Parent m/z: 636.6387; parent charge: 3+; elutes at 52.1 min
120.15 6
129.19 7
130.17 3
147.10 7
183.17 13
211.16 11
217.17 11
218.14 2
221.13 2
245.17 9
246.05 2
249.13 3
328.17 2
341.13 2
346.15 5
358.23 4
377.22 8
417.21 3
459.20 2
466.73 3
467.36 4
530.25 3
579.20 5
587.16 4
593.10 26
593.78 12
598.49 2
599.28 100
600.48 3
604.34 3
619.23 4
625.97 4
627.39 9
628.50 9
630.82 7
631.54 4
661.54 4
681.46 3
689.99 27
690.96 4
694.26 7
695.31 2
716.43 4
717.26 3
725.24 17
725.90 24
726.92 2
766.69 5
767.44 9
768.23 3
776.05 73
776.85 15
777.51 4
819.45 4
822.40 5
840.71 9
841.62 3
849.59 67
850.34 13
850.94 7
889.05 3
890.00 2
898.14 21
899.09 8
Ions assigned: 120.15 (F immonium), 147.10 (y1), 183.17 (a2), 211.16 (b2), 358.23 (b3), 377.22 (y3), 459.20 (b4), 530.25 (b5), 579.20 (y5), 593.10 (y17-H2O(3+)), 625.97 (y11(2+)), 661.54 (y12(2+)), 689.99 (y13(2+)), 694.26 (y6), 695.31 (y6+i), 725.24 (y14(2+)), 776.05 (y15(2+)), 822.40 (y7), 849.59 (y16(2+)), 898.14 (y17(2+))
Putative peptide: LPFTAGANGEQKDSDTEK (near certain)
Modified residues: none
Molecular formula: C80H126N22O32
Theoretical neutral mass: 1906.8908 Da
Explained intensity: 48%
Backbone bonds with an ion: 12 of 17

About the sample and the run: Protease: trypsin. Ions fragmented via HCD. MS2 resolution: low (0.5 m/z tolerance).